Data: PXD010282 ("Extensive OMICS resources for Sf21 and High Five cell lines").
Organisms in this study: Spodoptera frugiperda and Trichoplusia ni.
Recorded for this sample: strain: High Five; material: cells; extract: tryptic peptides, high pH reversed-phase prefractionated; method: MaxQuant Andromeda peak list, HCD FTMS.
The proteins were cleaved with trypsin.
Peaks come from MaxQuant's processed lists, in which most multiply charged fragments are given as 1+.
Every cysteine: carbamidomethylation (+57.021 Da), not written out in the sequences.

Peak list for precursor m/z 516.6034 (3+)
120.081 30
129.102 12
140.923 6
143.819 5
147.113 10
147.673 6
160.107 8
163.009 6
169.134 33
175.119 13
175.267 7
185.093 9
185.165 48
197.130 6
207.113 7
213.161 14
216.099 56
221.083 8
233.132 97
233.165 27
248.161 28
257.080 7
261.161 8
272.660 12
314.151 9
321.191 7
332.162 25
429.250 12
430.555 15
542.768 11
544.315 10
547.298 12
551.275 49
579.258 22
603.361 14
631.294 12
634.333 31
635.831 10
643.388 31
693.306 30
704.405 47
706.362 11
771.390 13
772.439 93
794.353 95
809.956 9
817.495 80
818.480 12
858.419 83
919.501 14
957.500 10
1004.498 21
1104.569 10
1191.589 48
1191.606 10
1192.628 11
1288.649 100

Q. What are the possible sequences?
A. {"VISFPPITNSEDTK": "99%"}

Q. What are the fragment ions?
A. 120.081 immonium F, 129.102 y1-H2O, 147.113 y1, 185.165 a2, 213.161 b2, 248.161 y2, 314.151 internal SFP-H2O, 332.162 internal SFP, 429.250 b4-H2O, 542.768 y10-NH3++, 544.315 b5, 551.275 y10++, 579.258 y5, 693.306 y6, 794.353 y7, 1004.498 y9

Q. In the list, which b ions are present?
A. b2 and b5.